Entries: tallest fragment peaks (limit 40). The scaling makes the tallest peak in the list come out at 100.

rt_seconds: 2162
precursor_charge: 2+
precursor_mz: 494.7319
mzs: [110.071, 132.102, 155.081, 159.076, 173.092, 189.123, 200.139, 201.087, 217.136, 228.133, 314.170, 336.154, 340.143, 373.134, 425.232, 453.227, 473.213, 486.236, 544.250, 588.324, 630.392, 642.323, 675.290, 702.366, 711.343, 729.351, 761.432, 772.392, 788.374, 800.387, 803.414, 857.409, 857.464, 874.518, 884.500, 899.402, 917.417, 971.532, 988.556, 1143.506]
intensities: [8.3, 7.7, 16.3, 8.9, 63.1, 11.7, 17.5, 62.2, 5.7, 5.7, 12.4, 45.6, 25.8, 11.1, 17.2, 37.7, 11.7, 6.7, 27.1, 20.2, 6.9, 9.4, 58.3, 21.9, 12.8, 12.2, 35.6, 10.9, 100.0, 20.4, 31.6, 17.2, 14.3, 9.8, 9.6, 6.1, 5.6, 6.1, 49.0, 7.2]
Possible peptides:
  AELMAHPGY: very strong, 99%
Chemical formula: C44H65N11O13S
Theoretical neutral mass: 987.4484 Da
Precursor error: +0.9 ppm
Matched intensity: 55%
Bonds covered: 6 of 8
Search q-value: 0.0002
Protein: Carbohydrate deacetylase (YDJC, A8MPS7)
Precursor neutral mass: 987.449 Da
Residues the ladder does not order: P7-Y9
Matched peaks: 336.154 [y3]; 473.213 [y4]; 544.250 [y5]; 675.290 [y6]; 788.374 [y7]; 917.417 [y8]; 201.087 [b2]; 314.170 [b3]; 899.402 [y8-H2O]; 173.092 [a2]; 155.081 [int(PG)]; 340.143 [int(MAH)]; 453.227 [int(LMAH)]; 110.071 [imm. H]
Likely co-fragmented peptide: NLMDRKVL, charge 2, m/z 494.78; its peaks: 132.102 [y1]; 228.133 [b2]; 630.392 [y5]; 761.432 [y6]; 857.464 [b7]; 874.518 [y7]

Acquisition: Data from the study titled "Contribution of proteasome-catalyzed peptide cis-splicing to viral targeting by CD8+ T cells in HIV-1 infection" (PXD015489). The material is from Homo sapiens. The sample: strain: C8166; material: T cell line cells; treatment: HIV-1 IIIB infection; extract: HLA class I-bound peptides (W6/32 immunoprecipitation). Measurement was carried out with no protease digestion. Run on Orbitrap Fusion Lumos.